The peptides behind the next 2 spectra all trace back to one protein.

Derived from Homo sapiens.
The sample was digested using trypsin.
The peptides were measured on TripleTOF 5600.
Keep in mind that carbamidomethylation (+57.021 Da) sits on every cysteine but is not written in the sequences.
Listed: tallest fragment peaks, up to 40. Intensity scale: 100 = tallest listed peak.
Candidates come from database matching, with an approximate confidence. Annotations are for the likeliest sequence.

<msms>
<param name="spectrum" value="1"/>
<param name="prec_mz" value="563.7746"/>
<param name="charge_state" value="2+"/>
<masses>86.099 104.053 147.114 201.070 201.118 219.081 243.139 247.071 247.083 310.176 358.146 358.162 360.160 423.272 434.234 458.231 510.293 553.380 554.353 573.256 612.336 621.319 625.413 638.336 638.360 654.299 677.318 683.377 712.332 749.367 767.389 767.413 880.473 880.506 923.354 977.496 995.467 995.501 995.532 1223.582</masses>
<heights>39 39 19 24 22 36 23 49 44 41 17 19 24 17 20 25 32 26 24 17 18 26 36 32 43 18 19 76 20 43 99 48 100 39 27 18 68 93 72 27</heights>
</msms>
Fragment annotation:
147.11 → y(1) +K
310.18 → y(2) +Y
510.29 → y(4) +SL
638.36 → y(5) +Q
767.39 → y(6) +E
880.47 → y(7) +I
995.50 → y(8) +D
247.07 → b(2) +MD
360.16 → b(3) +I
621.32 → y(5)-NH3
977.50 → y(8)-H2O
219.08 → a(2)
358.16 → int DIE
86.10 → immonium L/I
104.05 → immonium M
Rank 1: MDIEQSLYK [99%]

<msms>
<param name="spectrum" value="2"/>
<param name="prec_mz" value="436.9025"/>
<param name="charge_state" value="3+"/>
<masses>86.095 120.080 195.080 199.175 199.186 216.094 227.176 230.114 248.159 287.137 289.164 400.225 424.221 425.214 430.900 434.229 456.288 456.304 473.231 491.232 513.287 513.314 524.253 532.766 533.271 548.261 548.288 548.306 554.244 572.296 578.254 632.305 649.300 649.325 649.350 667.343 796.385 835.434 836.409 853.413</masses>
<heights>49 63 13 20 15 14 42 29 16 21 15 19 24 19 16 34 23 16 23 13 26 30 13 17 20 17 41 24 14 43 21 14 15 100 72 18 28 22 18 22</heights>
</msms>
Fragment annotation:
248.16 → y(2) +TK
434.23 → y(3) +W
548.29 → y(4) +N
649.33 → y(5) +T
796.39 → y(6) +F
853.41 → y(7) +G
491.23 → y(8) 2+ +Q
227.18 → b(2) +LL
456.29 → b(4) +TQ
632.31 → y(5)-NH3
836.41 → y(7)-NH3
532.77 → y(9)-H2O 2+
430.90 → p-H2O 3+
230.11 → int TQ
86.10 → immonium L/I
120.08 → immonium F
533.27 → y(9)-H2O 2+ iso1
Rank 1: LLTQGFTNWTK [99%]

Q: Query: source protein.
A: SWI/SNF-related matrix-associated actin-dependent regulator of chromatin subfamily A member 1 (SMARCA1, P28370).

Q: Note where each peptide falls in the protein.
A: MDIEQSLYK (708-716), LLTQGFTNWTK (840-850).

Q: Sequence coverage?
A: Covered residues: 20/1042 (2%).